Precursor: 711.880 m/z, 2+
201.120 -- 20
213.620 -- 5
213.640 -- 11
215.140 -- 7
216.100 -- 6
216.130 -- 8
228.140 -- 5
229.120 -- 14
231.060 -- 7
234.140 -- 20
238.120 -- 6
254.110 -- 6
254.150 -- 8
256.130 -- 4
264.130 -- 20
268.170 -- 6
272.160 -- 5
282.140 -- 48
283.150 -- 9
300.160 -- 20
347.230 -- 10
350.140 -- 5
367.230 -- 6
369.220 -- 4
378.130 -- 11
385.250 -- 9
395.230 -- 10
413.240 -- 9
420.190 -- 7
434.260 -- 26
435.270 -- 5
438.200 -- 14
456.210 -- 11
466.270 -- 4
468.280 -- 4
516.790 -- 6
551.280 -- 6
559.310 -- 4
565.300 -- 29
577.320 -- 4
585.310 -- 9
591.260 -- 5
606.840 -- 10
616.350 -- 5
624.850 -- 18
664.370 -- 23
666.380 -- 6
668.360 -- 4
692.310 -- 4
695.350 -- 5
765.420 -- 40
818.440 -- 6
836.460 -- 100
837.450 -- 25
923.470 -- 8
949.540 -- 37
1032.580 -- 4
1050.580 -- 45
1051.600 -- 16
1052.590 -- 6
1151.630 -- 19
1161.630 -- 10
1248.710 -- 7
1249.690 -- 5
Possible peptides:
* SSPTTIATVMSLSK, probability 0.99
PTMs: none | Chemical formula: C60H107N15O22S | Theoretical neutral mass: 1421.7436 Da | Explained intensity: 52% | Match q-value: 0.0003 | Peptide ends: one end was not made by the enzyme | Order not shown by the fragments: L12-K14
Assignments:
215.140 → internal TI
216.130 → y2-H2O
254.110 → b3-H2O
254.150 → internal ATV-H2O
272.160 → internal ATV
347.230 → y3
413.240 → internal PTTI
434.260 → y4
456.210 → b5-H2O
466.270 → y9-H2O++
516.790 → y10-H2O++
565.300 → y5
624.850 → y12++
664.370 → y6
668.360 → y13++
765.420 → y7
818.440 → y8-H2O
836.460 → y8
949.540 → y9
1032.580 → y10-H2O
1050.580 → y10
1151.630 → y11
1248.710 → y12

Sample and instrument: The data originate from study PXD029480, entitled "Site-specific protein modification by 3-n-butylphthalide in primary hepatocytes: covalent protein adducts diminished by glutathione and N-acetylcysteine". The sample is from Rattus norvegicus. Peptides were generated by digestion with trypsin. The experiment used Q Exactive HF-X as its mass spectrometer.